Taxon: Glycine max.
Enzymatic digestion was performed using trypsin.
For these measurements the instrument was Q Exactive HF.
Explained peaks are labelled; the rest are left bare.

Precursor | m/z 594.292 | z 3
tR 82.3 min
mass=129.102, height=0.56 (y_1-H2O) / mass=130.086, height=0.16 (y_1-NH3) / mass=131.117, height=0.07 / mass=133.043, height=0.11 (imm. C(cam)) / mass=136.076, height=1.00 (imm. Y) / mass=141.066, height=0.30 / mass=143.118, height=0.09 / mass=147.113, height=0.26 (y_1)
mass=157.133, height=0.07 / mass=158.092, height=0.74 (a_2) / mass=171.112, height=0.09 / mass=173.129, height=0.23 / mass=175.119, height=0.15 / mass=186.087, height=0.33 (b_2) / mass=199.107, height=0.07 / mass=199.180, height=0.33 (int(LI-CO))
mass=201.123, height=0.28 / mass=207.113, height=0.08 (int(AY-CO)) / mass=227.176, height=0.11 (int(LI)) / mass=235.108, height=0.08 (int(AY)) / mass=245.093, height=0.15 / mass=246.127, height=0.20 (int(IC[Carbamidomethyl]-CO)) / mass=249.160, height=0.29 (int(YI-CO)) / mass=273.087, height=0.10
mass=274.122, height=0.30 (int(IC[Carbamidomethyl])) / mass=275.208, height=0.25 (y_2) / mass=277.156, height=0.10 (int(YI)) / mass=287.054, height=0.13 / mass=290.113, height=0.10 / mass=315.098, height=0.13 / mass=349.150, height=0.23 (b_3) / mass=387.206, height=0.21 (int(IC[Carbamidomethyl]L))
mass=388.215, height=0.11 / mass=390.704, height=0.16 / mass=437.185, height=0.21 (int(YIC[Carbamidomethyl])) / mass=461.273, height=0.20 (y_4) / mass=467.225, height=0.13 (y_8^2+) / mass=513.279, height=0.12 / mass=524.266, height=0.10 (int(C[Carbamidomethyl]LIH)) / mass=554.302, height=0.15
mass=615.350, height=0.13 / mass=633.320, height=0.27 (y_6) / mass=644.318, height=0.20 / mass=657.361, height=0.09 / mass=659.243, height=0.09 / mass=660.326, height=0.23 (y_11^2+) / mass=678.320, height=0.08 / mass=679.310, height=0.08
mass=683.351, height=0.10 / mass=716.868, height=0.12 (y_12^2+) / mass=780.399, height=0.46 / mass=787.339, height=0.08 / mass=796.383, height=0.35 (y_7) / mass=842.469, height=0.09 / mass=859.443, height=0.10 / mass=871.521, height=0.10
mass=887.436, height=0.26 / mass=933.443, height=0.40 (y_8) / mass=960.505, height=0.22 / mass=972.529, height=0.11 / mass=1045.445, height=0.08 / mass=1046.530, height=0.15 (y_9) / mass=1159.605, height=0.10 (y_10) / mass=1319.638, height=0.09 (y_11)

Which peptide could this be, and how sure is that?
NAYIC[Carbamidomethyl]LIHYGDGEKK
Reliability: 99%
Next best: none

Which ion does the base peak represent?
The ion imm. Y gives the peak at m/z 136.076; it corresponds to the immonium ion of tyrosine.